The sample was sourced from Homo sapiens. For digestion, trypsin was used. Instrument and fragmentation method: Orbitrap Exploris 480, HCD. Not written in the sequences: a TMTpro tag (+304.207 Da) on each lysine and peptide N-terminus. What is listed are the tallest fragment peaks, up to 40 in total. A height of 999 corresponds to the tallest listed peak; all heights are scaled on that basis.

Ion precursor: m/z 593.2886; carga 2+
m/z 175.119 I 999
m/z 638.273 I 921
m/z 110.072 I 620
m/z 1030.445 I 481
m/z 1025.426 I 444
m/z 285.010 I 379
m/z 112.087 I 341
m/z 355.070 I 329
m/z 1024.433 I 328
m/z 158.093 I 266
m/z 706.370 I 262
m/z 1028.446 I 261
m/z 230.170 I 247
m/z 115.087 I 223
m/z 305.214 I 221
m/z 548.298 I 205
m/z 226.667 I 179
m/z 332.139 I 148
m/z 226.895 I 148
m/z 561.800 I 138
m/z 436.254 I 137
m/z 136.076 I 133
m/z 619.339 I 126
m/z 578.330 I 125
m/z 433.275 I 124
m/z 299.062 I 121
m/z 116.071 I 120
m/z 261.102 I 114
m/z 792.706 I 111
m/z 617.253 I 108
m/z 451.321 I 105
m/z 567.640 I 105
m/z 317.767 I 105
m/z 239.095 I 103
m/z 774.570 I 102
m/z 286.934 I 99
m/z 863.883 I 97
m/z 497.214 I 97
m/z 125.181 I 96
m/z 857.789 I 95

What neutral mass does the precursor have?
By the relation M = (m/z − 1.00728) × 2, M is 1184.563 Da.

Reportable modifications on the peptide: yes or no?
No reportable modification.

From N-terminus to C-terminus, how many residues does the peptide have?
The peptide has 9 residues.

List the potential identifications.
GADASMACR
Certainty: 0.99
Could also be: none found

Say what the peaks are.
y_1: 175.119
y_6: 638.273
b_2: 433.275
b_3: 548.298
b_4: 619.339
b_5: 706.370
y_1-NH3: 158.093
y_2-NH3: 261.102
y_3-NH3: 332.139
imm(R-NH3): 112.087
cleaved tag: 305.214

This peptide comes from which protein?
Integrator complex subunit 1 (INTS1, Q8N201), residues 1859 to 1867.

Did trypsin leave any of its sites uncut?
None were missed.

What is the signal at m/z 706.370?
The ion b_5 accounts for m/z 706.370: the first 5 residues (GADAS), charge 1+.